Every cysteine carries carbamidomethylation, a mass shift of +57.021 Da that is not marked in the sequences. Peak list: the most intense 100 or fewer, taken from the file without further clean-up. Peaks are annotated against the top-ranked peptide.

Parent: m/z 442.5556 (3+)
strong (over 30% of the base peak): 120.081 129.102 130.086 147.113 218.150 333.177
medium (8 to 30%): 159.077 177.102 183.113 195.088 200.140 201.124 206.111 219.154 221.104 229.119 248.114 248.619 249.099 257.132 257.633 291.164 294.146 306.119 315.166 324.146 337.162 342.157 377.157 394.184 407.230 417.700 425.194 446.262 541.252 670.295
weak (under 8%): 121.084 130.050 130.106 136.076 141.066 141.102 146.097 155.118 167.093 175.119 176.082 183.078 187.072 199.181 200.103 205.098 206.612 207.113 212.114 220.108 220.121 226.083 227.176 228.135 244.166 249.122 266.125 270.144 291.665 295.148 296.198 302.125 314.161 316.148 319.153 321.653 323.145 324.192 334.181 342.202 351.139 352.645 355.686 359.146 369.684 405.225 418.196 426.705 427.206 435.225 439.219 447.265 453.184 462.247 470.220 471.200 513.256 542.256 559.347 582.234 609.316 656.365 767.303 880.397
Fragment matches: Imm-F 120.081, Imm-F isotope 121.084, y1-H2O+ 129.102, y1-NH3+ 130.086, y1-H2O+ isotope 130.106, y1+ 147.113, DA-CO internal 159.077, y3++ 167.093, GF-CO internal 177.102, b2-NH3+ 183.078, DA internal 187.072, HG internal 195.088, LL-CO internal 199.181, b2+ 200.103, y2-H2O+ 200.140, y2-NH3+ 201.124, GF internal 205.098, y2+ 218.150, y2+ isotope 219.154, LL internal 227.176, LD internal 229.119, QH internal 266.125, y3-H2O+ 315.166, y3-NH3+ 316.148, b3-H2O+ 319.153, QHG internal 323.145, N[Ammonia-loss]LL internal 324.192, y3+ 333.177, y3+ isotope 334.181, b3+ 337.162, HGF internal 342.157, LLD internal 342.202, b4-NH3+ 377.157, b4+ 394.184, N[Ammonia-loss]LLD internal 439.219, y4+ 446.262, y4+ isotope 447.265, HGFE internal 471.200, a5+ 513.256, b5+ 541.252, b5+ isotope 542.256, y5+ 559.347, y6+ 656.365, b6+ 670.295, b8+ 880.397
Proposed peptides:
- AQHGFEN[Ammonia-loss]LLDAK | 90%
Modified residues: ammonia loss on N7
Formula: C59H88N16O19
Calculated mass: 1324.6412 Da
Precursor error: +2.9 ppm
Intensity explained: 63%
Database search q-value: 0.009
Species: Treponema denticola
Observed mass: 1324.645 Da

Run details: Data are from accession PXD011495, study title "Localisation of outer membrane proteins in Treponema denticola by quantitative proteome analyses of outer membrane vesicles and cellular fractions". organism=Treponema denticola ATCC 35405. Sample conditions: strain: ATCC 35405. The protease used was trypsin. Fragmentation: HCD; instrument: Q Exactive.